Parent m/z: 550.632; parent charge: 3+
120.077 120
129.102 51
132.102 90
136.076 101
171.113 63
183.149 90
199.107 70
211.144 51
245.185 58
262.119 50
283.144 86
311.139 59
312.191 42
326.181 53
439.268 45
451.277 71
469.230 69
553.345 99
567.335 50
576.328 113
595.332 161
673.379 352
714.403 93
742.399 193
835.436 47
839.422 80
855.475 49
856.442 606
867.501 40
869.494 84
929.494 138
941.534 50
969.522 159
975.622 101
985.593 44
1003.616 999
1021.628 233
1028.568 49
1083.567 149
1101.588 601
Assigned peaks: 132.102 -> y1; 136.076 -> Y immonium; 171.113 -> a2; 199.107 -> b2; 312.191 -> b3; 326.181 -> y3; 439.268 -> y4; 576.328 -> y5; 673.379 -> y6; 835.436 -> b7; 929.494 -> y9; 1028.568 -> y10
What it could be:
* TPIFYVNAAPHIGHL - 0.99
Monoisotopic mass: 1648.8726 Da
Share of listed intensity explained: 21%
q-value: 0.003
From protein: Methionine--tRNA ligase, mitochondrial (MARS2, Q96GW9)
Position in protein: 49-63
Species: Homo sapiens
Neutral mass: 1648.874 Da
Stretches of unproven order: T1-P2, F4-Y5, G13-H14
Probable co-eluting peptide: NPRQVFNLL (2+, m/z 550.81): 245.185 -> y2; 595.332 -> b5; 742.399 -> b6; 856.442 -> b7; 969.522 -> b8

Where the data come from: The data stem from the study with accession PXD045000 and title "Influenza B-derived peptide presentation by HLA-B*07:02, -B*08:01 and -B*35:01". The sample comes from Homo sapiens. Experimental condition: strain: C1R.B*07:02; material: B-lymphoblastoid cells; genotype: transfected with HLA-B*07:02; treatment: uninfected; extract: HLA class I peptides immunopurified with W6/32 antibody; fraction: pool 8. Data were acquired on peptides that had not been treated with a protease. The peptides were measured on Q Exactive.